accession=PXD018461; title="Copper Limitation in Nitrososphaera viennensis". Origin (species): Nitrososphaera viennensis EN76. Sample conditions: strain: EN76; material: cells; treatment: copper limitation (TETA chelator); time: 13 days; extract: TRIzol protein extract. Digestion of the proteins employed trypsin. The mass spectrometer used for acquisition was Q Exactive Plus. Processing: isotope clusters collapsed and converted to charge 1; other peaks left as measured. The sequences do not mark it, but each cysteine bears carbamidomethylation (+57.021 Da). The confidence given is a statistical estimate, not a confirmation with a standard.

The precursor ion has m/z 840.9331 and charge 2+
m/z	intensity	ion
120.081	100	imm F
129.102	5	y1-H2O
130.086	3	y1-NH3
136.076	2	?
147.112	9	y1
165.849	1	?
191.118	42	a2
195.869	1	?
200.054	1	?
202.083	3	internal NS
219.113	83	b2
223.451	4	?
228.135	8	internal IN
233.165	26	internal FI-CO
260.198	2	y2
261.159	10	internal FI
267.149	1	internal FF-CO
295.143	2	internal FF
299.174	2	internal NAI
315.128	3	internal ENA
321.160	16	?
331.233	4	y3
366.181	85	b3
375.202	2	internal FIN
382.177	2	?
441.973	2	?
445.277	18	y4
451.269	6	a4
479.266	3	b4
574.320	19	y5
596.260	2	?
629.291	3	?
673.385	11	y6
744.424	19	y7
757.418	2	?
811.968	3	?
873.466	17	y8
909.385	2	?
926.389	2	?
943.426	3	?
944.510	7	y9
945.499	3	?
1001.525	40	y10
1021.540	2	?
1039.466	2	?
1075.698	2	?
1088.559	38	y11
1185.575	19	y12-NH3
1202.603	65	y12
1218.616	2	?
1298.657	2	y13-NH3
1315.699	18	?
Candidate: AFFINSGAEAVENAIK
Match confidence: very strong
Lower-ranked matches: none close
Molecular formula: C76H117N19O24 | Calculated mass: 1679.8519 Da | Share of listed intensity explained: 90% | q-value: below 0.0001 | Source protein: Acetylornithine aminotransferase (argD2, A0A060HFM6) | Position in protein: 114-129 | Protein's organism: Nitrososphaera viennensis | Neutral mass: 1679.852 Da | Order not shown by the fragments: A1-F2